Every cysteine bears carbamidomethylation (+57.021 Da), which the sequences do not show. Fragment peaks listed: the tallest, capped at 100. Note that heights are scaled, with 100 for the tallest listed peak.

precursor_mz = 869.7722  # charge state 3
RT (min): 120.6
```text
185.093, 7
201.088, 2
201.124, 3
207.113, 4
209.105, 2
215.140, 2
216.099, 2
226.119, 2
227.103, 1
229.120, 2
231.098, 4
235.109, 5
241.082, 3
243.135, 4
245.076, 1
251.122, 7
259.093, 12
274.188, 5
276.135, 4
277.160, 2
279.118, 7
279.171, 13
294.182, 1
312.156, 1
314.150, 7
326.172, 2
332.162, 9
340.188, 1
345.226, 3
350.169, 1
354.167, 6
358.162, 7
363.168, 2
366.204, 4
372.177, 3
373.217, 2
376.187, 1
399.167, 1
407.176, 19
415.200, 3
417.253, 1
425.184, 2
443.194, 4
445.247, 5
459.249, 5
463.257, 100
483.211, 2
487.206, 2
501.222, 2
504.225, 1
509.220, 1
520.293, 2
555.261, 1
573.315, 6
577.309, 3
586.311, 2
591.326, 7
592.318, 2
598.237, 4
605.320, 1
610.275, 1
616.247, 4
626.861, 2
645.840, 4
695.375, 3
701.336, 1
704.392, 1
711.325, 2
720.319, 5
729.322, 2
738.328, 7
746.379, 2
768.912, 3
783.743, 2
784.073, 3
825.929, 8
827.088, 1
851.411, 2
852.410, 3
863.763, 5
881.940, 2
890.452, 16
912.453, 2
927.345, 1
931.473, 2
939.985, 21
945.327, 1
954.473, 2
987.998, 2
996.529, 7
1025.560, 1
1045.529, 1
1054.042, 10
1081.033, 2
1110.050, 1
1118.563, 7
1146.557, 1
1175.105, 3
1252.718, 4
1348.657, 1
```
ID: EELEDIVENFVHNGPRPASEGIR, 0.99
Mods: none
Molecular formula: C112H175N33O39
Theoretical neutral mass: 2606.2725 Da
Precursor mass error: +8.5 ppm
Bond coverage: 13 of 22
Source protein: Class II aldolase/adducin N-terminal domain-containing protein (NEMVEDRAFT_v1g99928, A7S0I1)
Species: Nematostella vectensis
Observed mass: 2606.295 Da
Order not shown by the fragments: G14-E20, G21-R23
Fragment matches:
* 345.226 = y3 +GIR
* 520.293 = y10++
* 577.309 = y11++ +N
* 645.840 = y12++ +H
* 695.375 = y13++ +V
* 768.912 = y14++ +F
* 825.929 = y15++ +N
* 890.452 = y16++ +E
* 939.985 = y17++ +V
* 996.529 = y18++ +I
* 1054.042 = y19++ +D
* 1118.563 = y20++ +E
* 1175.105 = y21++ +L
* 783.743 = y21+++
* 259.093 = b2 +EE
* 372.177 = b3 +L
* 501.222 = b4 +E
* 616.247 = b5 +D
* 881.940 = y16-NH3++
* 931.473 = y17-NH3++
* 1045.529 = y19-NH3++
* 1110.050 = y20-NH3++
* 241.082 = b2-H2O
* 354.167 = b3-H2O
* 483.211 = b4-H2O
* 598.237 = b5-H2O
* 711.325 = b6-H2O
* 231.098 = a2
* 863.763 = p-H2O+++
* 358.162 = int. LED
* 487.206 = int. ELED
* 784.073 = y21+++ 13C

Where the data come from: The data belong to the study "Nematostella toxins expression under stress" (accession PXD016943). Organism(s): Nematostella vectensis. Sample details: material: whole polyps (3 females pooled); strain: North Carolina population; treatment: control (20 °C, normal conditions). For digestion, trypsin was used. Data were collected with HCD fragmentation on Q Exactive.